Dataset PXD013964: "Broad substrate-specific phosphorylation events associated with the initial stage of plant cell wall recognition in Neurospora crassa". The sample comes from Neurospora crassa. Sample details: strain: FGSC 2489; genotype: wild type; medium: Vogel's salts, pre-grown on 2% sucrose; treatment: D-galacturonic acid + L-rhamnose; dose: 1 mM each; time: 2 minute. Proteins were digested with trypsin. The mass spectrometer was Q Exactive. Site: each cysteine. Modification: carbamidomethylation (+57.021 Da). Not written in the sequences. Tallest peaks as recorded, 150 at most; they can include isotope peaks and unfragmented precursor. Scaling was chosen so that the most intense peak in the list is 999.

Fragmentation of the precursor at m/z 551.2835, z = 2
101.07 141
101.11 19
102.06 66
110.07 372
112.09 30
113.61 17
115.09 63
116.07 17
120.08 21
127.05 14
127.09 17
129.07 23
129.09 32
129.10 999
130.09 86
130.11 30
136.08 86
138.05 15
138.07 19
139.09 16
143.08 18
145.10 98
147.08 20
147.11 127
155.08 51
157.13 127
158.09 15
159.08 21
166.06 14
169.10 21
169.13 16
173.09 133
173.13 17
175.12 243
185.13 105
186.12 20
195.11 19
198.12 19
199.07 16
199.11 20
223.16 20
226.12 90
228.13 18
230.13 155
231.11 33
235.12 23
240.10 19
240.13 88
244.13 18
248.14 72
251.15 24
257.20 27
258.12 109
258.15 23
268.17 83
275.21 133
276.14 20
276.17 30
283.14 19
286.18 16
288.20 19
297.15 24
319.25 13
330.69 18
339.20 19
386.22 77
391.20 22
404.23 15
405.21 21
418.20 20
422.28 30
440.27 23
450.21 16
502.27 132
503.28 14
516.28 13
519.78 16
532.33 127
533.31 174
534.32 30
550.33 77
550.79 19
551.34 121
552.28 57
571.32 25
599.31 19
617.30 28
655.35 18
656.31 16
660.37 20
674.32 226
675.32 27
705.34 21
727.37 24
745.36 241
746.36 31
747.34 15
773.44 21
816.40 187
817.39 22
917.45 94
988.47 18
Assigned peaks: y1 +R = 175.12, y4 +NNV = 502.27, y5 +D = 617.30, y6 +G = 674.32, y7 +A = 745.36, y8 +A = 816.40, y9 +T = 917.45, y10 +A = 988.47, b2 +LA = 185.13, b3 +T = 286.18, y1-NH3 = 158.09, y6-H2O = 656.31, y9-H2O²⁺ = 450.21, b3-H2O = 268.17, b4-H2O = 339.20, a2 = 157.13, int. ATA-H2O = 226.12, int. ATA = 244.13, imm. R-NH3 = 112.09, y4+i = 503.28, y6+i = 675.32, y7+i = 746.36
Putative peptide: LATAAGDNNVR [0.99]
Modifications: none | Intensity explained: 28% | Protein: Chromatin assembly factor 1 protein (cac-2, Q7SGQ8) | Residues: 32-42 | Protein's organism: Neurospora crassa | Observed mass: 1100.552 Da | Order taken from the database: N8-V10